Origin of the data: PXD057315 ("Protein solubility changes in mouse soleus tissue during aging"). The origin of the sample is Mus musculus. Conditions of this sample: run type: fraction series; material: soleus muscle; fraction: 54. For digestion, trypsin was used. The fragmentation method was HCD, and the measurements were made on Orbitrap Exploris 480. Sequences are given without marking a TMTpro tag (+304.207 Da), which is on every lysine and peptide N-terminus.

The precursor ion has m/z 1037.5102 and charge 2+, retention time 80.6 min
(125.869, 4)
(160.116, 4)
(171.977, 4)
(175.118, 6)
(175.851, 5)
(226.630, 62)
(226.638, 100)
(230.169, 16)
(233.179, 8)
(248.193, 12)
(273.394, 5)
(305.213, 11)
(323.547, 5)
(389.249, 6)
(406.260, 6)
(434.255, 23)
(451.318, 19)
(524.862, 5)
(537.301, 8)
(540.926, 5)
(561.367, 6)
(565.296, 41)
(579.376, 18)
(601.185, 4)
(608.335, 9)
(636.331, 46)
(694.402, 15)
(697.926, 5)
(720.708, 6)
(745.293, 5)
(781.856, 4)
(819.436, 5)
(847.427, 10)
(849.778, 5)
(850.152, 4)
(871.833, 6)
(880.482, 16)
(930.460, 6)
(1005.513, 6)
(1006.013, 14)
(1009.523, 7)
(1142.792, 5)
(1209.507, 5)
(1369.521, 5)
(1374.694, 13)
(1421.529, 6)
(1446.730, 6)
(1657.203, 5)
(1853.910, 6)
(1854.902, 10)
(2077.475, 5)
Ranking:
#1 EMAPNM(+15.99)AEWDQK [99%]
Chemical formula: C77[13C]14H142N18[15N]4O28S2 | Monoisotopic mass: 2073.0156 Da | Precursor error: -4.7 ppm | Backbone bonds with an ion: 9 of 11 | Source protein: Isobutyryl-CoA dehydrogenase, mitochondrial (Acad8, Q9D7B6) | Residues: 57-68 | Observed mass: 2073.006 Da
Peak identities:
451.32,y1
579.38,y2
694.40,y3
880.48,y4
1009.52,y5
434.26,b1
565.30,b2
636.33,b3
847.43,b5
561.37,y2-H2O
1374.69,y9-CH4SO
930.46,b6-CH4SO
406.26,a1
537.30,a2
608.34,a3
819.44,a5
1005.51,p-CH4SO++
745.29,internal-PNM(+15.99)AEW
305.21,whole tag
1006.01,p-CH4SO++ isotope